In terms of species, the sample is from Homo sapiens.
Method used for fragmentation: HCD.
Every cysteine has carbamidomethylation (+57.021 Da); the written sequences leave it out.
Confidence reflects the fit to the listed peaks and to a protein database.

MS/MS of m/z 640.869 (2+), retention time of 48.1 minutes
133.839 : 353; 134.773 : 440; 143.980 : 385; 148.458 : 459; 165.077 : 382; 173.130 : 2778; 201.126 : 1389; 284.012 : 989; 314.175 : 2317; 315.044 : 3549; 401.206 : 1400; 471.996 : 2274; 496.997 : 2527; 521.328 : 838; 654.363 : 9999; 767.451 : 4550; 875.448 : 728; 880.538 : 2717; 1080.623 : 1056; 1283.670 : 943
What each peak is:
ion	m/z
y6	654.363
y7 +L	767.451
y10 +AEL	1080.623
b2 +SL	201.126
b4 +AE	401.206
b8	880.538
a2	173.130
int LAE	314.175
int PRPAV	521.328
Putative peptide: SLAELLPRPAVD
Confidence: 0.90
Alternative assignments: none
Chemical formula: C57H97N15O18
Calculated mass: 1279.7136 Da
Explained intensity: 67%
Cleavages seen: 5 of 11
Source protein: Probable inactive tRNA-specific adenosine deaminase-like protein 3 (ADAT3, Q96EY9)
Stretches of unproven order: S1-L2, A3-E4, P7-R8, P9-D12